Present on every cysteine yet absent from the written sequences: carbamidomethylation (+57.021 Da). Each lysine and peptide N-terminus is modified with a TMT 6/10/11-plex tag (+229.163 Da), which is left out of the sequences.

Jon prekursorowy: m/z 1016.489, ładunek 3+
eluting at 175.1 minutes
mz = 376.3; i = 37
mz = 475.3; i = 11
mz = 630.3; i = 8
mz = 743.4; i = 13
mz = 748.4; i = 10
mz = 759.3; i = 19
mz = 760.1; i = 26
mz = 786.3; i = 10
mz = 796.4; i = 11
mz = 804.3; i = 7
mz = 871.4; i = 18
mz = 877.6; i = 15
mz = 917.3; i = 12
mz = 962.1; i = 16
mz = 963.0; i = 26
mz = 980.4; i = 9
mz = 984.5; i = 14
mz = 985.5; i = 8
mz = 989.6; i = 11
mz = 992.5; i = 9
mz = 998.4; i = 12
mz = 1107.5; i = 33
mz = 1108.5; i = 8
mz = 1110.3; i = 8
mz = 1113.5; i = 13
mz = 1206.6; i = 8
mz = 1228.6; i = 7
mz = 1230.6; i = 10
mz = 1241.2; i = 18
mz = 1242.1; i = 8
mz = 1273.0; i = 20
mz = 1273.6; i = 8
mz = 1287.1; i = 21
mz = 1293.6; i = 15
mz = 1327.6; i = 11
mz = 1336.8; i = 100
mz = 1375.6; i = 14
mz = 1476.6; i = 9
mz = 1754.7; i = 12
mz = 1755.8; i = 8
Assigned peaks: {"y1": 376.3, "y2": 475.3, "y4": 748.4, "y6": 992.5, "y7": 1107.5, "y8": 1206.6, "y9": 1293.6, "y11(2+)": 786.3, "b4": 630.3, "b5": 743.4, "b6": 871.4, "b8": 1113.5, "b9": 1228.6, "b10": 1375.6, "b11": 1476.6, "b12(2+)": 796.4, "b13": 1754.7, "b19(2+)": 1230.6, "b20(2+)": 1287.1, "b21(2+)": 1336.8, "b15-18(2+)": 962.1, "b21-18(2+)": 1327.6, "y5 or b13(2+)": 877.6, "y7 iso1": 1108.5, "b13 iso1": 1755.8}
Peptide candidates: {"AEEALQNQDFTDYSVDDECLVK": "99%"}
Mods: only the fixed ones
Chemical formula: C125[13C]8H205N29[15N]2O48S
Observed mass: 3046.445 Da
Residues the ladder does not order: A1-A4, N7-Q8, D17-E18

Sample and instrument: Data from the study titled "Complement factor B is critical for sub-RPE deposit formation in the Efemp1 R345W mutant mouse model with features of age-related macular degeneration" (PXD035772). The sample originates from Mus musculus. Enzyme used for proteolysis: trypsin. Measured on Orbitrap Fusion Lumos (CID). Expect fragment mass errors of up to 0.5 m/z.